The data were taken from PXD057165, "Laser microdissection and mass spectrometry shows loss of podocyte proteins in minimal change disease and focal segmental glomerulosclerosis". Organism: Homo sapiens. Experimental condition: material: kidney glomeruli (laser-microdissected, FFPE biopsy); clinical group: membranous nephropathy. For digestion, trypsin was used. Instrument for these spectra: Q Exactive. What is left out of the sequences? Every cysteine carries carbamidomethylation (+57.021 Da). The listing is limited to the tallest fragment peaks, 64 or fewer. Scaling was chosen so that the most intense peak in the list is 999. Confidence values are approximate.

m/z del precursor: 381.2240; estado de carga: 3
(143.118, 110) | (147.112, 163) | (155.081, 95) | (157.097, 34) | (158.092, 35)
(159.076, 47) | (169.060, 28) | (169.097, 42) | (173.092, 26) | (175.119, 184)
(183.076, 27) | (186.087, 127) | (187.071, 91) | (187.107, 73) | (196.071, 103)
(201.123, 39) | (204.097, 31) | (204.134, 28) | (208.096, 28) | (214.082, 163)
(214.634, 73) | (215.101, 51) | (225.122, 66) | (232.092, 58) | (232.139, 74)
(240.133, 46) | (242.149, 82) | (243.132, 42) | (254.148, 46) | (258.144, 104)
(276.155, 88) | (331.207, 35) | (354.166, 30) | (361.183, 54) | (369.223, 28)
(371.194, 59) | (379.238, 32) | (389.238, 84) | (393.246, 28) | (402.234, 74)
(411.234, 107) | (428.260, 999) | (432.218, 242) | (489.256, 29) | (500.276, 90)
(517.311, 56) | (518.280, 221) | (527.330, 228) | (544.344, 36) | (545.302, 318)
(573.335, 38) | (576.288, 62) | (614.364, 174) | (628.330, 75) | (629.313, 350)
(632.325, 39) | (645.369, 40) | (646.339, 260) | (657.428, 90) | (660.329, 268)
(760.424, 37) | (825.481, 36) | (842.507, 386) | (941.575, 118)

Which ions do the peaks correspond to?
147.11 is y1+ +K, 204.13 is y2+ +G, 402.23 is y4+ +PT, 544.34 is y5+ +K(me), 657.43 is y6+ +L, 393.25 is y7++ +Q, 842.51 is y8+ +G, 941.58 is y9+ +V, 187.11 is y2-NH3+, 825.48 is y8-NH3+, 183.08 is b2-H2O+, 173.09 is a2+

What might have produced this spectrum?
EAVGQLK(me)PTGK (0.90)